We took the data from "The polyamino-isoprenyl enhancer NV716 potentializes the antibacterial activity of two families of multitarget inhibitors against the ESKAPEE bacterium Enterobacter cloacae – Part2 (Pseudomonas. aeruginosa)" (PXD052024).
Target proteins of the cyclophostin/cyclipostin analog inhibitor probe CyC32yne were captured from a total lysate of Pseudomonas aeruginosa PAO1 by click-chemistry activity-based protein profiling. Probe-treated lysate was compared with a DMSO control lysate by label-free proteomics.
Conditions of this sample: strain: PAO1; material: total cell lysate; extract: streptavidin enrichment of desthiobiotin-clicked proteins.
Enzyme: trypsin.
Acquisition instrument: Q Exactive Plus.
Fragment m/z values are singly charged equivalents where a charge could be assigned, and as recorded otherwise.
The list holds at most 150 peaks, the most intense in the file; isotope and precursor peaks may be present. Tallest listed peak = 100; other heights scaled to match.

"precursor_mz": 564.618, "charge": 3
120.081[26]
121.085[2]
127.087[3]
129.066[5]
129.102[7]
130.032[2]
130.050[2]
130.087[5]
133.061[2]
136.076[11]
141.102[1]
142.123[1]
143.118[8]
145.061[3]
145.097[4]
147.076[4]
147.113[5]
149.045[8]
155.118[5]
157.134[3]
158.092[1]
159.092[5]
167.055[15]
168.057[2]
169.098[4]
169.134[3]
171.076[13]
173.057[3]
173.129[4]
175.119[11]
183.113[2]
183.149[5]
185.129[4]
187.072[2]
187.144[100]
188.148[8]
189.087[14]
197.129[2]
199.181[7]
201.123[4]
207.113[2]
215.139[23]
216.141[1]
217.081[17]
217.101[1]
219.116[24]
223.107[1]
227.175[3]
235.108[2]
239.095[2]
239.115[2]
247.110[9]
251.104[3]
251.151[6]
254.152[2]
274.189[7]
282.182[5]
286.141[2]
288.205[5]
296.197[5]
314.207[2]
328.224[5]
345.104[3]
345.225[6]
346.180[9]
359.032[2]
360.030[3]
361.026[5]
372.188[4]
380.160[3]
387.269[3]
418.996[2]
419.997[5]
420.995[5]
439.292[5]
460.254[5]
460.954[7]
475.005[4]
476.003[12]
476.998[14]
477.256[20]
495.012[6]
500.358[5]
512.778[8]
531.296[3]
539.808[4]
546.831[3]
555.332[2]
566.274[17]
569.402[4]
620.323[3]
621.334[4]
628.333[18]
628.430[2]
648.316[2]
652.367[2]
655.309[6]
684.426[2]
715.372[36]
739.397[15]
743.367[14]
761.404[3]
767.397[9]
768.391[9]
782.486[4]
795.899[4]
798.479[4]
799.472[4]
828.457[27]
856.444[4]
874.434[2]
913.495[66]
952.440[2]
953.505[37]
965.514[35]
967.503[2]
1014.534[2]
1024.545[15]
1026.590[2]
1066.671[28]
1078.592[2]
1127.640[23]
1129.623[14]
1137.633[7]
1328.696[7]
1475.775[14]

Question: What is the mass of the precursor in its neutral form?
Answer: That works out to 1690.832 Da: (m/z − 1.00728) × 3.

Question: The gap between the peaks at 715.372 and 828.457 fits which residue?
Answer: Taking the difference yields 113.085, in agreement with leucine or isoleucine (L/I), residue mass 113.084.

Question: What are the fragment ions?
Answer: y1 +R = 175.119, y2 +V = 274.189, y4 +GE = 460.254, y5 +A = 531.296, y6 +P = 628.333, y7 +S = 715.372, y8 +L = 828.457, y9 +H = 965.514, y10 +L = 1078.592, y10(2+) = 539.808, y11(2+) +Y = 621.334, y12 +S = 1328.696, y13 +F = 1475.775, y14(2+) +D = 795.899, b2 +TD = 217.081, y1-NH3 = 158.092, a2 = 189.087, int GEV = 286.141, immonium F = 120.081, immonium Y = 136.076, immonium F+i = 121.085

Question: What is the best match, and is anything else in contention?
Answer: TDFSYLHLSPAGEVR
Confidence: confident

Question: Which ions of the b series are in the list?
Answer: b2.